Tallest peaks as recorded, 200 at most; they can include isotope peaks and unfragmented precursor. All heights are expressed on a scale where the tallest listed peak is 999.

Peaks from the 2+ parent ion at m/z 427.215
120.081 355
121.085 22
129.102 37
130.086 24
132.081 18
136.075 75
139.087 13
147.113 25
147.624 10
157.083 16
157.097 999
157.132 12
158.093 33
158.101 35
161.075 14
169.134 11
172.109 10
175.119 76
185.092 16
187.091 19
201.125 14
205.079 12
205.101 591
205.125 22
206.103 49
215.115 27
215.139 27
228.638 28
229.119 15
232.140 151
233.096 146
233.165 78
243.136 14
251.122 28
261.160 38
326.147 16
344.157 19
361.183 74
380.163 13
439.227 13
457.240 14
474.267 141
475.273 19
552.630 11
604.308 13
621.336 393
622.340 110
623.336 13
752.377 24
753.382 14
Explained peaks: 120.081 Imm-F, 121.085 Imm-F 13C, 158.093 y1-17, 175.119 y1, 205.101 a2, 206.103 a2 13C, 215.115 y2-17, 215.139 int LE-28, 232.140 y2, 233.096 b2, 233.165 int FL-28, 243.136 int LE, 261.160 int FL, 344.157 y3-17, 361.183 y3, 380.163 b3, 457.240 y4-17, 474.267 y4, 475.273 y4 13C, 604.308 y5-17, 621.336 y5, 622.340 y5 13C, 752.377 y6, 753.382 y6 13C
What it could be:
  TMFLEGR (confident, 99%)
Mods: none
Chemical formula: C37H60N10O11S
Calculated monoisotopic mass: 852.4164 Da
Explained intensity: 62%

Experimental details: Protease for the digest: trypsin. Spectra were recorded on Q Exactive HF using HCD fragmentation.